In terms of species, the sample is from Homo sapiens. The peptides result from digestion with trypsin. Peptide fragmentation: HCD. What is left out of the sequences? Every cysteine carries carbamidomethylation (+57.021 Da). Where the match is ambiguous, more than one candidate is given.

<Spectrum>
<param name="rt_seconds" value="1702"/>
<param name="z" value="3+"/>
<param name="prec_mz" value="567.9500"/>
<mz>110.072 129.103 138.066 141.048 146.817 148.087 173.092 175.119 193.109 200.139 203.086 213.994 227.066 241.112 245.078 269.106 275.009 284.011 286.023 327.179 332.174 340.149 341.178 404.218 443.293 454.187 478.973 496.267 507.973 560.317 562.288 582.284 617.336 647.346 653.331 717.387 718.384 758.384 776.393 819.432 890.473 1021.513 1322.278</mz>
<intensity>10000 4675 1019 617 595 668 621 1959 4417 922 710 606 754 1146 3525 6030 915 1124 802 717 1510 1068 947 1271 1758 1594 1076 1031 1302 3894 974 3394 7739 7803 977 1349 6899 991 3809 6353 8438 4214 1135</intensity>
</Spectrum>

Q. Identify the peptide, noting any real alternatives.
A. HMGGAKVMATTGGTNLR 0.90

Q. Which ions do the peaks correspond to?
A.
- 110.072: imm H
- 173.092: int(AT)
- 175.119: y1
- 200.139: int(AK)
- 203.086: int(MA)
- 241.112: a2
- 269.106: b2
- 332.174: b7-H2O++
- 341.178: b7++
- 454.187: b5
- 560.317: y5
- 562.288: p-NH3+++
- 582.284: b6
- 617.336: y6
- 717.387: y15++
- 718.384: y7
- 819.432: y8
- 890.473: y9
- 1021.513: y10

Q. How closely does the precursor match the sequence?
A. The m/z calculates to 567.9556, so the error is -9.9 ppm.

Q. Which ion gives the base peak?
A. m/z 110.072 is labelled imm H, which refers to the immonium ion of histidine.

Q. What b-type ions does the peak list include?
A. b2, b5, b6 and b7.